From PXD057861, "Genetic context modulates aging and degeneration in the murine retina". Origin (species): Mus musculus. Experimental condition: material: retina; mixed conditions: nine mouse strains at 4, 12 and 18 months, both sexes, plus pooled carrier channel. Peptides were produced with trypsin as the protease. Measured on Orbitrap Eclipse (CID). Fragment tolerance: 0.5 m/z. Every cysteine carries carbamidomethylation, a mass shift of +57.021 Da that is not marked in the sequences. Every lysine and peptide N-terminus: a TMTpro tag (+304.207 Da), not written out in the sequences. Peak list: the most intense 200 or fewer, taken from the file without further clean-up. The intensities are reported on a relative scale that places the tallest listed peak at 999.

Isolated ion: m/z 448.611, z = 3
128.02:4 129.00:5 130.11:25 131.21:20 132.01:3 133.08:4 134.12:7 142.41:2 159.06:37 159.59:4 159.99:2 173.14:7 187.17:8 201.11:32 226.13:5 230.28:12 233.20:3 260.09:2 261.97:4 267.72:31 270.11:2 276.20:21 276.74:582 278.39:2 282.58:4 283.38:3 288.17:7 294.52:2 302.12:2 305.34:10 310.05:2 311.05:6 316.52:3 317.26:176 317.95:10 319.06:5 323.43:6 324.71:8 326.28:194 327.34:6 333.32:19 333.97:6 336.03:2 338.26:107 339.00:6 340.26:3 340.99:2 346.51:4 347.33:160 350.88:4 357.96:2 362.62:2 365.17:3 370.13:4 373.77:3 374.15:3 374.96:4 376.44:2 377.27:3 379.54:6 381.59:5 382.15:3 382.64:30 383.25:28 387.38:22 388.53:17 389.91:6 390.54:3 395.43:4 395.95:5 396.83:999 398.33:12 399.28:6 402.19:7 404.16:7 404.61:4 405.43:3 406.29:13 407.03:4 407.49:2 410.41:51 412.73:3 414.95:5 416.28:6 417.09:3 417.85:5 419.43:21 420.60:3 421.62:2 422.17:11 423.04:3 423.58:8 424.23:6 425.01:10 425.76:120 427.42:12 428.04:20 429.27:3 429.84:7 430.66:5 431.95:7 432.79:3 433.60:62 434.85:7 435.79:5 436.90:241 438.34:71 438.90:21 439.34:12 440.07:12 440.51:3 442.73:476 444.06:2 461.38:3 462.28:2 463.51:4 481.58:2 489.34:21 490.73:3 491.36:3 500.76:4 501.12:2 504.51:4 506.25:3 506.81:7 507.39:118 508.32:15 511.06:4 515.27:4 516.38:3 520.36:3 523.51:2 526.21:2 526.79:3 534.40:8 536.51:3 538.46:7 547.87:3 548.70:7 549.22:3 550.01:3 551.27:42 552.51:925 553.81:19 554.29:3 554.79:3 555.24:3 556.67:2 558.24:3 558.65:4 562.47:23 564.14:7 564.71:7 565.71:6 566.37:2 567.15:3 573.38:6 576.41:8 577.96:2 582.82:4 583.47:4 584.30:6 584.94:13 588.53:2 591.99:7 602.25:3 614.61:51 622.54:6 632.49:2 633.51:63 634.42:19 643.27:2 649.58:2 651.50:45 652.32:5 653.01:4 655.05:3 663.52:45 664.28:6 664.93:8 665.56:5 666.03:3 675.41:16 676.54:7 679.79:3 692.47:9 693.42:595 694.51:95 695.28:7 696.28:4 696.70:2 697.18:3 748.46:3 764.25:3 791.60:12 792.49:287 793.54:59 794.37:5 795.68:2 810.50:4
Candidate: M(+15.99)VAASIK (unlikely, 30%)
Neutral mass: 1342.811 Da
Matched peaks:
| m/z | ion |
|---|---|
| 326.28 | y_3++ |
| 338.26 | b_4-H2O++ |
| 347.33 | b_4++ |
| 396.83 | y_5++ |
| 442.73 | prec-H2O+++ |
| 551.27 | b_2 |
| 633.51 | y_3-H2O |
| 634.42 | y_3-H2O isotope |
| 651.50 | y_3 |
| 652.32 | y_3 isotope |
| 693.42 | b_4 |
| 694.51 | b_4 isotope |